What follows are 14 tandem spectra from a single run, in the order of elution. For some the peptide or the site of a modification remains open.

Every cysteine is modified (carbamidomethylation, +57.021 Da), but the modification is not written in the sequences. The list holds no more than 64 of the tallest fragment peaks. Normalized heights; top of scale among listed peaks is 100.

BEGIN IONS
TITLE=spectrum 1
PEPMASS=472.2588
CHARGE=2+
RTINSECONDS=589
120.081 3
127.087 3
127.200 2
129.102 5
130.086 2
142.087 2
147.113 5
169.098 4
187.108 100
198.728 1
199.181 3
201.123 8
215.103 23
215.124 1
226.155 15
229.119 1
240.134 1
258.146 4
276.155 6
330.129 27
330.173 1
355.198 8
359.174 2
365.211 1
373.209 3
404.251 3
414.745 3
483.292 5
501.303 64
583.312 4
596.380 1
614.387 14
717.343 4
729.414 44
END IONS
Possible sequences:
  DVDIPKEK [0.99]
Precursor neutral mass: 942.503 Da
Residues the ladder does not order: none
Fragment annotation: {"129.102": "y1-H2O", "130.086": "y1-NH3", "147.113": "y1", "187.108": "a2", "201.123": "int DI-CO", "215.103": "b2", "226.155": "int PK", "229.119": "int DI", "258.146": "y2-H2O", "276.155": "y2", "330.129": "b3", "355.198": "int PKE", "365.211": "y6++", "404.251": "y3", "414.745": "y7++", "483.292": "y4-H2O", "501.303": "y4", "596.380": "y5-H2O", "614.387": "y5", "729.414": "y6"}

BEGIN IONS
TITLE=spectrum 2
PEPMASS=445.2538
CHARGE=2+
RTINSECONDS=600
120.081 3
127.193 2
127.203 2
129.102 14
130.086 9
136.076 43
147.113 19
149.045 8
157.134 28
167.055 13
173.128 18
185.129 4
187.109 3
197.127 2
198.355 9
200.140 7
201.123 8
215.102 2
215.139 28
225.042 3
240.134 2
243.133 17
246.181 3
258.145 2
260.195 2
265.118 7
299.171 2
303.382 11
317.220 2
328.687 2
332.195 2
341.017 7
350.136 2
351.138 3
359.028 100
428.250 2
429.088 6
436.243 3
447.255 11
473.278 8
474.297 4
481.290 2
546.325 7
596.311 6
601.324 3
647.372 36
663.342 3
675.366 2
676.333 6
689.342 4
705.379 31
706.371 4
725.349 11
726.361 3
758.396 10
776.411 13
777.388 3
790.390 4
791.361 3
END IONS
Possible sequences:
  LETVGSGVK [0.95]
Precursor neutral mass: 888.493 Da
Residues the ladder does not order: G5-G7
Fragment annotation: {"129.102": "y1-H2O", "130.086": "y1-NH3", "147.113": "y1", "187.109": "y4-NH3++", "215.139": "a2", "240.134": "int TVG-H2O", "243.133": "b2", "246.181": "y2", "258.145": "int TVG", "436.243": "prec-H2O++", "447.255": "y5", "546.325": "y6", "647.372": "y7", "758.396": "y8-H2O", "776.411": "y8"}

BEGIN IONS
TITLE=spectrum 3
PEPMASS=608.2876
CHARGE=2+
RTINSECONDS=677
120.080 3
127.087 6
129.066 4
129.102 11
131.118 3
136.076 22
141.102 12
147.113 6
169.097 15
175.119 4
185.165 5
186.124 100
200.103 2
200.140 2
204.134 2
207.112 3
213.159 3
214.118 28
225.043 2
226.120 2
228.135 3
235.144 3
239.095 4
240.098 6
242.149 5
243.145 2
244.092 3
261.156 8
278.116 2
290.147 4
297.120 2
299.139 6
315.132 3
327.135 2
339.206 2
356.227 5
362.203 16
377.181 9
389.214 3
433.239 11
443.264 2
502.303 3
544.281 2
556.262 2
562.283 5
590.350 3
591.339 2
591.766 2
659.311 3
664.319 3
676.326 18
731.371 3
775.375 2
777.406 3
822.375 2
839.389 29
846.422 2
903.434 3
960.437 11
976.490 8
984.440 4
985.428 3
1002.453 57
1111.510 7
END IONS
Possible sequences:
  NVYYSPSTER [0.60]
  something else [0.40]
Precursor neutral mass: 1214.561 Da
Fragment annotation: {"136.076": "imm Y", "175.119": "y1", "186.124": "a2", "214.118": "b2", "299.139": "int YY-CO", "327.135": "int YY", "377.181": "b3", "676.326": "y6", "839.389": "y7", "984.440": "y8-H2O", "985.428": "y8-NH3", "1002.453": "y8"}

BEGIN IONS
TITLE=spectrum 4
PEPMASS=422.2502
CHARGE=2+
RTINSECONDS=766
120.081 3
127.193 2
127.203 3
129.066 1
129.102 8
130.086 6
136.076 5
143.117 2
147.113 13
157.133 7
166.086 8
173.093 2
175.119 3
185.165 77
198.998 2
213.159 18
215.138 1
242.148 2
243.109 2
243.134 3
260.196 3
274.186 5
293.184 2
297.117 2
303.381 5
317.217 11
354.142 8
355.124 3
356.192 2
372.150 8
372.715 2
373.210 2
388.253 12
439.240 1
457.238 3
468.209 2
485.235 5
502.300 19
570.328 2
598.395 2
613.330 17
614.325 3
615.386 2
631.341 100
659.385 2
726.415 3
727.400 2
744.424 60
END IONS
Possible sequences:
  VLENAGIK [0.99]
Precursor neutral mass: 842.486 Da
Residues the ladder does not order: none
Fragment annotation: {"129.066": "int AG", "129.102": "y1-H2O", "130.086": "y1-NH3", "147.113": "y1", "185.165": "a2", "213.159": "b2", "215.138": "int LE-CO", "242.148": "int AGI", "243.109": "int NAG", "243.134": "int LE", "260.196": "y2", "317.217": "y3", "356.192": "int NAGI", "372.150": "int ENAG", "372.715": "y7++", "388.253": "y4", "502.300": "y5", "613.330": "y6-H2O", "631.341": "y6", "726.415": "y7-H2O", "727.400": "y7-NH3", "744.424": "y7"}

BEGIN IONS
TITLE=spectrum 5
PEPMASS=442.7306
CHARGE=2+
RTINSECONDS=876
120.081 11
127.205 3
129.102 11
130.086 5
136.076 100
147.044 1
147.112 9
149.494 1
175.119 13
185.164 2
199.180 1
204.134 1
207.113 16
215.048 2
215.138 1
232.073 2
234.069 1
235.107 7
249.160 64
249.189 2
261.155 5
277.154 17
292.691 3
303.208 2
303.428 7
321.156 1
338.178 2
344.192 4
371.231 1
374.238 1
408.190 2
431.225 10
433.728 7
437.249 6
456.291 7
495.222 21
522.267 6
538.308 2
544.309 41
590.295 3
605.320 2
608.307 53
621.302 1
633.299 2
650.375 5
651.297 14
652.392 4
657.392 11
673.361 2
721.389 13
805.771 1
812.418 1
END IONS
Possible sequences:
  YLLSM(ox)GGK [0.99]
Precursor neutral mass: 883.447 Da
Residues the ladder does not order: none
Fragment annotation: {"129.102": "y1-H2O", "130.086": "y1-NH3", "136.076": "imm Y", "147.112": "y1", "204.134": "y2", "249.160": "a2", "261.155": "y3", "277.154": "b2", "344.192": "y4-CH4SO", "408.190": "y4", "431.225": "y5-CH4SO", "433.728": "prec-H2O++", "495.222": "y5", "544.309": "y6-CH4SO", "590.295": "y6-H2O", "608.307": "y6", "657.392": "y7-CH4SO", "721.389": "y7"}

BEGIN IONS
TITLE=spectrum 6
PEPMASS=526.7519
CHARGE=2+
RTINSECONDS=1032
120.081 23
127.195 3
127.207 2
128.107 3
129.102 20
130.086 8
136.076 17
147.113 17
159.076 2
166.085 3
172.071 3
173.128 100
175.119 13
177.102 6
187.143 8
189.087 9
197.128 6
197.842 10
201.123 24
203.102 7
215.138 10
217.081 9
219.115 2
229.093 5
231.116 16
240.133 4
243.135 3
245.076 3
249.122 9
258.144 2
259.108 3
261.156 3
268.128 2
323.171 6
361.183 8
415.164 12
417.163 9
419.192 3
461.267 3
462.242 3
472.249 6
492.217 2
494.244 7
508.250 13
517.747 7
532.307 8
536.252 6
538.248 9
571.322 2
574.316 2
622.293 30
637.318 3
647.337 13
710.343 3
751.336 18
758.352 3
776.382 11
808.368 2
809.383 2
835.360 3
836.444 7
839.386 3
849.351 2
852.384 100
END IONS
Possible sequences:
  SITENFGER [0.90]
Precursor neutral mass: 1051.489 Da
Residues the ladder does not order: S1-I2, G7-E8
Fragment annotation: {"120.081": "imm F", "173.128": "a2", "175.119": "y1", "187.143": "int IT-CO", "197.128": "int IT-H2O", "201.123": "b2", "215.138": "int IT", "361.183": "y3", "508.250": "y4", "517.747": "prec-H2O++", "622.293": "y5", "751.336": "y6", "835.360": "y7-NH3", "852.384": "y7"}

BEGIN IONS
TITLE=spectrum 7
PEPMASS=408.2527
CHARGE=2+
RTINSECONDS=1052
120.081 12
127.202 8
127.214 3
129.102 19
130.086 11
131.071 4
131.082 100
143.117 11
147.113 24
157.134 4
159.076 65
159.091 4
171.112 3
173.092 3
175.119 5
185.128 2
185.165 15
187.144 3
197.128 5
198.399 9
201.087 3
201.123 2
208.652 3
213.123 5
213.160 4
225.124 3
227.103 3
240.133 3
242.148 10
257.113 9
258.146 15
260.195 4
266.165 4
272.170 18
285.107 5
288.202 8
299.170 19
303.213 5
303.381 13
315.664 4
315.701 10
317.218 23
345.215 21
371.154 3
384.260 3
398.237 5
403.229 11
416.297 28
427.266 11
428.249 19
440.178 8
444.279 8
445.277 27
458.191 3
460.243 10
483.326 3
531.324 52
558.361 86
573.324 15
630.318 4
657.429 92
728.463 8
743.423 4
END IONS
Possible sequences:
  SAVLQGLK [0.99]
Precursor neutral mass: 814.491 Da
Residues the ladder does not order: none
Fragment annotation: {"129.102": "y1-H2O", "130.086": "y1-NH3", "131.082": "a2", "143.117": "int AV-CO", "147.113": "y1", "159.076": "b2", "171.112": "int AV", "185.165": "int VL-CO", "213.160": "int VL", "240.133": "b3-H2O", "242.148": "int LQ", "258.146": "b3", "260.195": "y2", "299.170": "int LQG", "317.218": "y3", "398.237": "int VLQG", "427.266": "y4-H2O", "428.249": "y4-NH3", "445.277": "y4", "558.361": "y5", "657.429": "y6", "728.463": "y7"}

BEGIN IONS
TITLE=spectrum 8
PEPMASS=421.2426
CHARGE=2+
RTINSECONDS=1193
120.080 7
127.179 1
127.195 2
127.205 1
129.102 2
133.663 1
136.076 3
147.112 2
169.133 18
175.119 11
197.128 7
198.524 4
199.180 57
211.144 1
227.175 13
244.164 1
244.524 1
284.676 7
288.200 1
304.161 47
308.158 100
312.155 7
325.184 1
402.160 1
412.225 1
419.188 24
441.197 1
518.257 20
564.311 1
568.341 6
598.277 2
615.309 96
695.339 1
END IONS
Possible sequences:
  LLPVDER [0.85]
  something else [0.15]
Precursor neutral mass: 840.471 Da
Residues the ladder does not order: none
Fragment annotation: {"169.133": "int PV-CO", "175.119": "y1", "197.128": "int PV", "199.180": "a2", "211.144": "int LP", "227.175": "b2", "304.161": "y2", "308.158": "y5++", "312.155": "int PVD", "402.160": "y3-NH3", "419.188": "y3", "441.197": "int PVDE", "518.257": "y4", "598.277": "y5-NH3", "615.309": "y5"}

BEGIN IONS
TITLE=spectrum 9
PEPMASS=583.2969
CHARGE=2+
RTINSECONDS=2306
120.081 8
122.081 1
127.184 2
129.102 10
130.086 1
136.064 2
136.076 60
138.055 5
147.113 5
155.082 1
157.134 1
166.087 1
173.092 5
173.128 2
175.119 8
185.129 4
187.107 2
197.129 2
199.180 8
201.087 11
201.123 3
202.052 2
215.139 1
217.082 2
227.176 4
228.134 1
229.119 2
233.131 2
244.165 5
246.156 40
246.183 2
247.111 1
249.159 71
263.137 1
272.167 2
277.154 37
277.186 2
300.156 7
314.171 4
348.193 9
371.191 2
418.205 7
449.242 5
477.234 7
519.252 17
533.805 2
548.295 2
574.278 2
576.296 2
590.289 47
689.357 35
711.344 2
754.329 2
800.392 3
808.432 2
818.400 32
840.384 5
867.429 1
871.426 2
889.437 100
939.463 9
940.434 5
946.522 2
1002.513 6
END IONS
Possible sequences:
  YLAETGLDQR [0.90]
Precursor neutral mass: 1164.579 Da
Residues the ladder does not order: T5-L7, D8-Q9
Fragment annotation: {"136.076": "imm Y", "157.134": "int LA-CO", "173.092": "int AE-CO", "175.119": "y1", "185.129": "int LA", "201.087": "int AE", "201.123": "int LD-CO", "229.119": "int LD", "249.159": "a2", "277.154": "b2", "314.171": "int LAE", "348.193": "b3", "418.205": "y3", "449.242": "a4", "477.234": "b4", "689.357": "y6", "800.392": "y7-H2O", "818.400": "y7", "871.426": "y8-H2O", "889.437": "y8", "1002.513": "y9"}

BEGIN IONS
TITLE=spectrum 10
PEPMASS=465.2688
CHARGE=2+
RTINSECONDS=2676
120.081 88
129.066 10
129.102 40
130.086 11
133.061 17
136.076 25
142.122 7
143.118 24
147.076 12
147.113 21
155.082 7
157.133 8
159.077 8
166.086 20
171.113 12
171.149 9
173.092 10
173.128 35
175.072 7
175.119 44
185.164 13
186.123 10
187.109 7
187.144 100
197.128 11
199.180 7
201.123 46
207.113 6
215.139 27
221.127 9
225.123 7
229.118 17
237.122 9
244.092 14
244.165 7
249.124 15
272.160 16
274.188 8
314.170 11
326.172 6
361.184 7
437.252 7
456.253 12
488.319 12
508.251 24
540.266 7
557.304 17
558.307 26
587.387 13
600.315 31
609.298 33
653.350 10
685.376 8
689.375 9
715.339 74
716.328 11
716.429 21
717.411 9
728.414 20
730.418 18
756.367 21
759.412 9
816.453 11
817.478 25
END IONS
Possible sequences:
  IAELENIK [0.35]
  something else [0.65]
Precursor neutral mass: 928.523 Da
Fragment annotation: {"129.102": "y1-H2O", "130.086": "y1-NH3", "147.113": "y1", "157.133": "a2", "314.170": "b3", "816.453": "y7"}

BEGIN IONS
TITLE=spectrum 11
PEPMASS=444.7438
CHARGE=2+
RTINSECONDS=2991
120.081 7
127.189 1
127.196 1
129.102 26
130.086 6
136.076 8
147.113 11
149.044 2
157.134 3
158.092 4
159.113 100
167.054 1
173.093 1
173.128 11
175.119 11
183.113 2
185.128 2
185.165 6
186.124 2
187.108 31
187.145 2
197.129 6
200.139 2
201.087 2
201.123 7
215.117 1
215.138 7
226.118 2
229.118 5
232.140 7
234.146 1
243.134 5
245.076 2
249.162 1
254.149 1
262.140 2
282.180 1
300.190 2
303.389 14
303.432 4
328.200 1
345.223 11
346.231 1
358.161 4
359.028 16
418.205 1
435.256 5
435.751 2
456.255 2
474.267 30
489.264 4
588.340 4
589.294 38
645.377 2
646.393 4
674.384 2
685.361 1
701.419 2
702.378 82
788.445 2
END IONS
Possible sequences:
  SVLDELGR [0.35]
  SVLEDLGR [0.25]
  something else [0.40]
The order of two neighbouring residues is in doubt.
Precursor neutral mass: 887.473 Da
Fragment annotation, taking the likeliest candidate: {"158.092": "y1-NH3", "159.113": "a2", "175.119": "y1", "187.108": "b2", "201.123": "int LD-CO", "215.138": "int EL-CO", "229.118": "int LD", "232.140": "y2", "243.134": "int EL", "245.076": "int DE", "282.180": "b3-H2O", "300.190": "b3", "328.200": "y3-NH3", "345.223": "y3", "358.161": "int LDE", "456.255": "y4-H2O", "474.267": "y4", "589.294": "y5", "702.378": "y6"}

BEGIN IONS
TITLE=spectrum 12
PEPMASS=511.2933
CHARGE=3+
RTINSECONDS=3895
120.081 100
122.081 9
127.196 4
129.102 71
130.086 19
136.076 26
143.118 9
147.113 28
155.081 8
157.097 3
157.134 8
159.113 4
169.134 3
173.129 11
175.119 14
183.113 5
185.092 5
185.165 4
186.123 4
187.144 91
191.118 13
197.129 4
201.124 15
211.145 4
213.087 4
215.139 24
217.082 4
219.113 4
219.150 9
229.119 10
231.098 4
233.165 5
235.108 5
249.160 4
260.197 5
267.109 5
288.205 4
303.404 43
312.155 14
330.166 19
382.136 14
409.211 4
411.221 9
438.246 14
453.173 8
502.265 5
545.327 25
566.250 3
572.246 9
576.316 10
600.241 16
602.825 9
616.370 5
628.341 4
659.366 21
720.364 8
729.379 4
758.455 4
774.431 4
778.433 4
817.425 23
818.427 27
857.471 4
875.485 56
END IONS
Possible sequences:
  TILDTLPSKSESLK [0.90]
Precursor neutral mass: 1530.858 Da
Residues the ladder does not order: T1-I2, D4-L6, S8-S12
Fragment annotation: {"129.102": "y1-H2O", "130.086": "y1-NH3", "147.113": "y1", "187.144": "a2", "197.129": "b2-H2O", "215.139": "b2", "260.197": "y2", "312.155": "int LDT-H2O", "330.166": "int LDT", "438.246": "y8++", "602.825": "y11++", "659.366": "y12++", "778.433": "y7", "857.471": "y8-H2O", "875.485": "y8"}

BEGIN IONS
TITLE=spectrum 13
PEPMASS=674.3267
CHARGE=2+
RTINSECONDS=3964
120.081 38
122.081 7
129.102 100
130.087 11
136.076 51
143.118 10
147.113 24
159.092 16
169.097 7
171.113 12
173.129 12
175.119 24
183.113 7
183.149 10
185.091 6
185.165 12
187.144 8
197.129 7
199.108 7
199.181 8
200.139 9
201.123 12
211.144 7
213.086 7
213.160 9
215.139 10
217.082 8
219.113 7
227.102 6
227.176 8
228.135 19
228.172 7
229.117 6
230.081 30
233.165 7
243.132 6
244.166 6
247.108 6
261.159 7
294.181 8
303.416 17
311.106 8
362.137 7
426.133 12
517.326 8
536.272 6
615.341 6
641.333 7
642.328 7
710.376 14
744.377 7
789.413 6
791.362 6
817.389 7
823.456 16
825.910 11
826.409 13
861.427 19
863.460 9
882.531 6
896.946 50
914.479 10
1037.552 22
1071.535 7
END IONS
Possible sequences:
  YM(ox)DVITDSLFK [0.85]
  something else [0.15]
Precursor neutral mass: 1346.639 Da
Residues the ladder does not order: Y1-M2, T6-L9
Fragment annotation: {"120.081": "imm F", "129.102": "y1-H2O", "130.087": "y1-NH3", "136.076": "imm Y", "147.113": "y1", "247.108": "b2-CH4SO", "294.181": "y2", "311.106": "b2", "362.137": "b3-CH4SO", "426.133": "b3", "642.328": "prec-CH4SO++", "710.376": "y6", "823.456": "y7", "1037.552": "y9"}

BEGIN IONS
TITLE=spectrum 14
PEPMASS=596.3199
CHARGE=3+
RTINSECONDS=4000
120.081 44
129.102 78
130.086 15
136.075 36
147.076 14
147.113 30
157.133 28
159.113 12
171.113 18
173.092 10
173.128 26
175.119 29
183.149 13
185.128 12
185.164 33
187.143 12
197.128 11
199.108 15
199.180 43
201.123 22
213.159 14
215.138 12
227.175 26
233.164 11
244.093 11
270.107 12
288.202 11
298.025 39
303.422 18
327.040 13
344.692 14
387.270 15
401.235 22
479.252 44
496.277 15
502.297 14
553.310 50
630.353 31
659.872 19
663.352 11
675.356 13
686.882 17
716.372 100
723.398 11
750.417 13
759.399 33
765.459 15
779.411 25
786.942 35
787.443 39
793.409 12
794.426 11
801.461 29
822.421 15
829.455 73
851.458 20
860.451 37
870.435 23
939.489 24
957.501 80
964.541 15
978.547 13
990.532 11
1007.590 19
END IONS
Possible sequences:
  LARPDYLPTEQDVLR with an M+1 precursor [0.90]
Precursor neutral mass: 1785.938 Da (M+1 peak)
Residues the ladder does not order: L1-A2, R3-D5
Fragment annotation: {"136.075": "imm Y", "157.133": "a2", "175.119": "y1", "185.128": "b2", "288.202": "y2", "387.270": "y3", "479.252": "y8++", "502.297": "y4", "553.310": "b5", "630.353": "y5", "716.372": "b6", "759.399": "y6", "801.461": "a7", "829.455": "b7", "860.451": "y7", "939.489": "y8-H2O", "957.501": "y8"}

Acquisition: Proteolysis was carried out with trypsin. How were the ions fragmented? By HCD.